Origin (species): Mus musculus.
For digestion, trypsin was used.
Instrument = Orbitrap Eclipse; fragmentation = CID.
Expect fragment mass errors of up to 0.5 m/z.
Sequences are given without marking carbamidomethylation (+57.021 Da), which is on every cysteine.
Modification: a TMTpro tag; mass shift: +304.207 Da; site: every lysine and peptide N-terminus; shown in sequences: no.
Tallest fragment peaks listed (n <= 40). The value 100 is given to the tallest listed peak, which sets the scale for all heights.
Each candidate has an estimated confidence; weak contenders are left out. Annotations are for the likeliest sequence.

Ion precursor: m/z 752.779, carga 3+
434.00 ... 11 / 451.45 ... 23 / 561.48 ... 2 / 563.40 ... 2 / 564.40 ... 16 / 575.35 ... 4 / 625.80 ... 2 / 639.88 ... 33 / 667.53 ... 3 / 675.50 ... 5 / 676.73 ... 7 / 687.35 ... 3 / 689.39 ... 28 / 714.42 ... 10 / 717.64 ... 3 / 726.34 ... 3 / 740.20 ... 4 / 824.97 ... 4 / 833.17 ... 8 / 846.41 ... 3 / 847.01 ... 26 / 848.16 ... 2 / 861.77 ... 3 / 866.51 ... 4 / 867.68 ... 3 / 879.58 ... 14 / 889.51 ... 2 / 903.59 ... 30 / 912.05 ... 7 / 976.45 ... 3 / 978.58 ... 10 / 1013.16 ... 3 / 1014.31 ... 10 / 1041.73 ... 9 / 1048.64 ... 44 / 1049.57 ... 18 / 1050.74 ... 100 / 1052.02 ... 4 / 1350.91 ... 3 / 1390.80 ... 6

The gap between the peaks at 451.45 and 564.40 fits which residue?
gap=112.95; residue=leucine or isoleucine (L/I); residue mass=113.08

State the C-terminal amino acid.
K (lysine).

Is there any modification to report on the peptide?
Nope.

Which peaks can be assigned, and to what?
451.45 y(1), 564.40 y(2), 879.58 y(4), 978.58 y(5), 1390.80 y(8), 912.05 y(9)²⁺, 866.51 b(2), 434.00 b(2)²⁺, 575.35 b(4)²⁺, 639.88 b(5)²⁺, 689.39 b(6)²⁺, 847.01 b(8)²⁺, 903.59 b(9)²⁺

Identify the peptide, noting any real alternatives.
EKPWEVEWLK
Certainty: 99%

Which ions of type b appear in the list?
b2, b4, b5, b6, b8 and b9.

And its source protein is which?
Aryl-hydrocarbon-interacting protein-like 1 (Aipl1, Q924K1), residues 215 to 224.